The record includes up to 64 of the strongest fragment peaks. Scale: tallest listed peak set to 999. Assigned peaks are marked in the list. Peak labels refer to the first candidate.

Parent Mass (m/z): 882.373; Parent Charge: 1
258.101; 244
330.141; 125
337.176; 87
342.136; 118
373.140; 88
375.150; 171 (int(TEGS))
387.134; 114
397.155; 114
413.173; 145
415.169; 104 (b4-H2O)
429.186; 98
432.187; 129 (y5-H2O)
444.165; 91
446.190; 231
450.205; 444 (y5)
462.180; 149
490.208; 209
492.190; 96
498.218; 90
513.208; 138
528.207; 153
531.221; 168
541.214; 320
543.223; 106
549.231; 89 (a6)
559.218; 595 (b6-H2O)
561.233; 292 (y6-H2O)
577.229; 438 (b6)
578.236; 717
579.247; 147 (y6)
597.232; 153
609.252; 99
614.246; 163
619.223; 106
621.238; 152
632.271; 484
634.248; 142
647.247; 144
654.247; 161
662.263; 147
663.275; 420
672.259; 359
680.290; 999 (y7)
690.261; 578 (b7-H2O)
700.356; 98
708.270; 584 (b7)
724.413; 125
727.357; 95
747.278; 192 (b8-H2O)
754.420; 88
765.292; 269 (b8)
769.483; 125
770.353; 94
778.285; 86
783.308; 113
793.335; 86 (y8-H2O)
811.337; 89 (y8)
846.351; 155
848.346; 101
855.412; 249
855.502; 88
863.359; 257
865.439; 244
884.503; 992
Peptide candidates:
* AMTEGSMGV (firm)
Modifications: none; Formula: C34H59N9O14S2; Monoisotopic mass: 881.3623 Da; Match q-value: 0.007; Order not fixed by the main ion series: G5-S6

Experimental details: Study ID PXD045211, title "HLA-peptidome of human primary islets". Sample source (organism): Homo sapiens. Sample details: material: pancreatic islets; clinical group: non-diabetic donor; treatment: none (untreated); extract: HLA class I-bound peptides (W6/32 immunoprecipitation). Enzyme: none (no digestion step). Instrument: timsTOF SCP.